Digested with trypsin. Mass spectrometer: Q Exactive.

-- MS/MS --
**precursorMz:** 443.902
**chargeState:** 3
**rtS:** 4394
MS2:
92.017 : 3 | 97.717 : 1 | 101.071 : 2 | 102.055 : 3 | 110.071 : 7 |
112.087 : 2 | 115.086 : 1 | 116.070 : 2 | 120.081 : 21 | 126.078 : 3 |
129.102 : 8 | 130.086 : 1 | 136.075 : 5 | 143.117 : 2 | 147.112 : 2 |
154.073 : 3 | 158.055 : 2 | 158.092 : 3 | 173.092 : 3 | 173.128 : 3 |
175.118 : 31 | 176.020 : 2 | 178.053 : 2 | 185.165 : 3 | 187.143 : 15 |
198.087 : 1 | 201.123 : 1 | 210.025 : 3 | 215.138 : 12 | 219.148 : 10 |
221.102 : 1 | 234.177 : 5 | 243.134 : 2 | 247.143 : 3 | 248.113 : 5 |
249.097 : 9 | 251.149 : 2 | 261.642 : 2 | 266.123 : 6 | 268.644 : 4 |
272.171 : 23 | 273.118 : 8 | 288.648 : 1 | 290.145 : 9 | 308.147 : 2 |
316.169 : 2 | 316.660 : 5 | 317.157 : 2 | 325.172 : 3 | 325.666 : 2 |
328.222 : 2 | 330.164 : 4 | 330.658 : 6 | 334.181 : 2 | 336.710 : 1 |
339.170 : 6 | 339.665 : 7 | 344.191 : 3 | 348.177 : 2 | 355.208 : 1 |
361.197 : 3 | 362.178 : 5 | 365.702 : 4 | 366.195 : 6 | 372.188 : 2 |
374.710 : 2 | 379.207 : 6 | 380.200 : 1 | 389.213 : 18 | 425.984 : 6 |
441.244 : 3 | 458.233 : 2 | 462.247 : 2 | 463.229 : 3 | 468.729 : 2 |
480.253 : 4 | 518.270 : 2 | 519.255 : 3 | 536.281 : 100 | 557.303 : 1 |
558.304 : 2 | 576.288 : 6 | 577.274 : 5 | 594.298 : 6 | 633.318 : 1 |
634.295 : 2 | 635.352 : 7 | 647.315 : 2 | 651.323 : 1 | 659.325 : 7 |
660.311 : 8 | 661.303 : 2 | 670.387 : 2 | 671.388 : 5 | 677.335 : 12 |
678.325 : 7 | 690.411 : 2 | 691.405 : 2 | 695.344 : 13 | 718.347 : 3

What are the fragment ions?
175.118 is y1 +R; 290.145 is y2 +D; 389.213 is y3 +V; 536.281 is y4 +F; 268.644 is y4²⁺; 635.352 is y5 +V; 266.123 is b2 +QH; 379.207 is b3 +L; 480.253 is b4 +T; 594.298 is b5 +N; 695.344 is b6 +T; 348.177 is b6²⁺; 158.092 is y1-NH3; 273.118 is y2-NH3; 372.188 is y3-NH3; 518.270 is y4-H2O; 519.255 is y4-NH3; 248.113 is b2-H2O; 249.097 is b2-NH3; 361.197 is b3-H2O; 362.178 is b3-NH3; 462.247 is b4-H2O; 463.229 is b4-NH3; 576.288 is b5-H2O; 577.274 is b5-NH3; 288.648 is b5-H2O²⁺; 677.335 is b6-H2O; 678.325 is b6-NH3; 339.170 is b6-H2O²⁺; 339.665 is b6-NH3²⁺; 101.071 is a1; 173.128 is internal TV-CO; 187.143 is internal LT-CO; 201.123 is internal TV; 215.138 is internal LT; 219.148 is internal VF-CO; 247.143 is internal VF; 251.149 is internal HL; 110.071 is Imm-H; 112.087 is Imm-R-NH3; 120.081 is Imm-F

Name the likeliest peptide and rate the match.
QHLTNTVFVDR
Confidence: almost certain
Other contenders: none in contention

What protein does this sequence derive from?
Serine/arginine-rich splicing factor 11 (SRSF11, Q05519, Homo sapiens), residues 93 to 103 (other genes whose proteins hold it: 1).

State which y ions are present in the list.
y1, y2, y3, y4 and y5.